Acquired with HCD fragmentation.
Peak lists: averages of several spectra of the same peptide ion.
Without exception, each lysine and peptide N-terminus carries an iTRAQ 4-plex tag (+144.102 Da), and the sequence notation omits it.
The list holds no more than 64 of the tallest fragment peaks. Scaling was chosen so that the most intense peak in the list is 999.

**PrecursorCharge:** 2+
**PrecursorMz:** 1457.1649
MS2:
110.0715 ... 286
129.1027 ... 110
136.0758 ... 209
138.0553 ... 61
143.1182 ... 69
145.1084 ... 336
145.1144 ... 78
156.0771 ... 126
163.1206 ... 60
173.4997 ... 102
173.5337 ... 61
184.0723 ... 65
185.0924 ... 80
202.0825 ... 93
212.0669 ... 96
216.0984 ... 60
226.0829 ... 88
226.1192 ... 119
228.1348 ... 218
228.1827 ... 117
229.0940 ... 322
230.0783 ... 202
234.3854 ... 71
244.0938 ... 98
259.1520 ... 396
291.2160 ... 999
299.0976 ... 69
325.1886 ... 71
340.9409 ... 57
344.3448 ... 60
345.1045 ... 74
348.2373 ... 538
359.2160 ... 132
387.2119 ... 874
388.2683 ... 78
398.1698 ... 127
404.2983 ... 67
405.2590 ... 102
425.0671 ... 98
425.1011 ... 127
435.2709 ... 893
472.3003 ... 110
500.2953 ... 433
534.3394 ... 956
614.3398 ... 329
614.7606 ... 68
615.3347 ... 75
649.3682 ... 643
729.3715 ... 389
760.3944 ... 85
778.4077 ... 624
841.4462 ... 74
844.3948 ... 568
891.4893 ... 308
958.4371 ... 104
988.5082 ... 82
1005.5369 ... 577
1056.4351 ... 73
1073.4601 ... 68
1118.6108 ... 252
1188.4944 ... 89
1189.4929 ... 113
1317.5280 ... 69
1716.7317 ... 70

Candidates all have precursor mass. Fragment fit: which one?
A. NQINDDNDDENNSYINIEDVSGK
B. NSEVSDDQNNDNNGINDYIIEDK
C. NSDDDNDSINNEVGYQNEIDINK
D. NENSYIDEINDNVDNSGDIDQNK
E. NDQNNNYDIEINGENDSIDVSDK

A. Matched b and y ion counts: 19 for A, 2 for B, 3 for C, 3 for D and 3 for E.

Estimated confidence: 99%
Annotated peaks: y(1) = 291.2160; y(2) = 348.2373; y(3) = 435.2709; y(4) = 534.3394; y(5) = 649.3682; y(6) = 778.4077; y(7) = 891.4893; y(8) = 1005.5369; y(9) = 1118.6108; b(1) = 259.1520; b(2) = 387.2119; b(3) = 500.2953; b(4) = 614.3398; b(5) = 729.3715; b(6) = 844.3948; b(7) = 958.4371; b(8) = 1073.4601; b(9) = 1188.4944; b(10) = 1317.5280; y(6)-H2O = 760.3944; y(8)-NH3 = 988.5082; b(8)-NH3 = 1056.4351; a(2) = 359.2160; a(3) = 472.3003; internal NS-H2O = 184.0723; internal NS = 202.0825; internal EN-CO = 216.0984; internal EN-H2O = 226.0829; internal IN = 228.1348; internal NN = 229.0940; internal ND = 230.0783; internal EN = 244.0938; internal NDD = 345.1045; imm Y = 136.0758; tag ion = 145.1084; b(4) 13C = 615.3347; b(9) 13C = 1189.4929